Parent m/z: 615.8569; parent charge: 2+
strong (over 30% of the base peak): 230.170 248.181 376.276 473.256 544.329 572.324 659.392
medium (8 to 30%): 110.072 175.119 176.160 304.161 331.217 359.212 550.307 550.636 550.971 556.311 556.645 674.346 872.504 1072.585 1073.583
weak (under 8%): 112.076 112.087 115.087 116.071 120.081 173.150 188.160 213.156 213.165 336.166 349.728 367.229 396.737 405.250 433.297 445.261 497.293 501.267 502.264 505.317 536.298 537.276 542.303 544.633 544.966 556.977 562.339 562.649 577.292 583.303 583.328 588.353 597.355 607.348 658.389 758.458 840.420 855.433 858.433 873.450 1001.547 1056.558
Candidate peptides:
* [TMT6plex]-ENVPGEK[TMT6plex] | 90%
PTMs: a TMT 6/10/11-plex tag on the N-terminus and a TMT 6/10/11-plex tag on K7
Elemental formula: C48[13C]8H93N11[15N]2O17
Theoretical neutral mass: 1229.7021 Da
Measured neutral mass: 1229.699 Da
Fragment annotation:
376.276: y1
505.317: y2
562.339: y3
659.392: y4
758.458: y5
872.504: y6
359.212: b1
473.256: b2
572.324: b3
855.433: b6
331.217: a1
445.261: a2
544.329: a3
607.348: parent-NH3(2+)
230.170: intact tag

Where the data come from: Origin (species): Equus caballus. Sample details: strain: Warmblood; material: gluteus medius muscle; mixed groups: myofibrillar myopathy and control horses in one TMT10 set; extract: RIPA buffer protein extract, tryptic peptides. The digesting enzyme was trypsin. The data come from Q Exactive HF.